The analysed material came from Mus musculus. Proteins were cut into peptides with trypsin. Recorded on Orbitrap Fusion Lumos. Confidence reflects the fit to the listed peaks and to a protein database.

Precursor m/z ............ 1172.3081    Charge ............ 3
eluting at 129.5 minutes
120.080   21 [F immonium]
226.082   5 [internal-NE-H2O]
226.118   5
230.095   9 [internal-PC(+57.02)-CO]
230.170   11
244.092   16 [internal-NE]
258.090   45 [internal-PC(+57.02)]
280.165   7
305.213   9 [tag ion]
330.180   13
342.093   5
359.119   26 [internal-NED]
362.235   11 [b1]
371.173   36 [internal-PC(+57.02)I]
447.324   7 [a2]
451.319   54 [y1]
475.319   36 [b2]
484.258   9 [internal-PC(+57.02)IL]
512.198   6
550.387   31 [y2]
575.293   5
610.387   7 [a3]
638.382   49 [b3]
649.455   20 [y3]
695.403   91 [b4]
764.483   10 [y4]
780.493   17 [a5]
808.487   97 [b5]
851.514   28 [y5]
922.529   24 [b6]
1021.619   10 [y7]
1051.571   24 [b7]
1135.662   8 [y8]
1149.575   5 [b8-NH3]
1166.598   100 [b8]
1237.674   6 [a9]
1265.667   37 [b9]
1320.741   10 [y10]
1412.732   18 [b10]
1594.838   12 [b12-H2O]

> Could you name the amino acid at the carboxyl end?
That is lysine (K).

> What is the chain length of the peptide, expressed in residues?
27 residues in total.

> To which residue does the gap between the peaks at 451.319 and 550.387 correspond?
Gap: 99.068 | Match: valine (V) | Residue mass: 99.068

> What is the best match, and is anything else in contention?
1. (+304.21)-GLYGINEDVFLSVPC(+57.02)ILGQNGISDVVK(+304.21) - 99%

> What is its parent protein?
L-lactate dehydrogenase A chain (Ldha, P06151), residues 279 to 305.

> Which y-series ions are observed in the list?
y1, y2, y3, y4, y5, y7, y8 and y10.

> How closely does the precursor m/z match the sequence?
Using the theoretical m/z of 1172.3086, one obtains an error of -0.4 ppm.

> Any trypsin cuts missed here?
Missed sites: 0.